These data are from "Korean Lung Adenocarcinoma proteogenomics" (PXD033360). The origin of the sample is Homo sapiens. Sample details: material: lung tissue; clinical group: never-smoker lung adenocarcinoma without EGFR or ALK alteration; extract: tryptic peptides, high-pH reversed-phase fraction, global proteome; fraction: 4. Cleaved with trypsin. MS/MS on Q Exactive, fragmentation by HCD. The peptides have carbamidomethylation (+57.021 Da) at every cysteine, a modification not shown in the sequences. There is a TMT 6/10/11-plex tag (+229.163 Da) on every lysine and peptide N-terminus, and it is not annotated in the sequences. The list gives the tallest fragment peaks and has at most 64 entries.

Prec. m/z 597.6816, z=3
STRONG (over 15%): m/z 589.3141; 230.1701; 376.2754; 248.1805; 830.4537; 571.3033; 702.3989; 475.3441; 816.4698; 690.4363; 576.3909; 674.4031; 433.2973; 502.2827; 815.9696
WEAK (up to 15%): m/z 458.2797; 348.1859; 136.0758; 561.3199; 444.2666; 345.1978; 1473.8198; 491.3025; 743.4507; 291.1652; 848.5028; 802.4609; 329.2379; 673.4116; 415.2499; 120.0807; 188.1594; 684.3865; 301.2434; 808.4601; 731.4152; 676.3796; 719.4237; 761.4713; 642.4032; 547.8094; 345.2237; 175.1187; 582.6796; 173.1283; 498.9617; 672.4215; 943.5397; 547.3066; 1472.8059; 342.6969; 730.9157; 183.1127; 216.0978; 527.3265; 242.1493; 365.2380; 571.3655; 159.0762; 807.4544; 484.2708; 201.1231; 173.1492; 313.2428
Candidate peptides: {"GAGSSIQLSANTVK": 0.99}
Elemental formula: C71[13C]8H137N19[15N]2O25 | Explained intensity: 61% | Cleavages seen: 11 of 13 | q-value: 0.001 | Taxon: Homo sapiens | Residues whose order the peaks leave open: G1-G3
Annotation: 376.2754 = y1 | 475.3441 = y2 | 576.3909 = y3 | 690.4363 = y4 | 761.4713 = y5 | 848.5028 = y6 | 415.2499 = b3 | 502.2827 = b4 | 589.3141 = b5 | 702.3989 = b6 | 830.4537 = b7 | 943.5397 = b8 | 672.4215 = y4-18 | 673.4116 = y4-17 | 484.2708 = b4-18 | 571.3033 = b5-18 | 684.3865 = b6-18 | 561.3199 = a5 | 674.4031 = a6 | 802.4609 = a7 | 159.0762 = SA internal | 173.1283 = SI-28 internal | 183.1127 = SI-18 internal | 201.1231 = SI internal | 216.0978 = NT internal | 242.1493 = IQ internal | 230.1701 = whole tag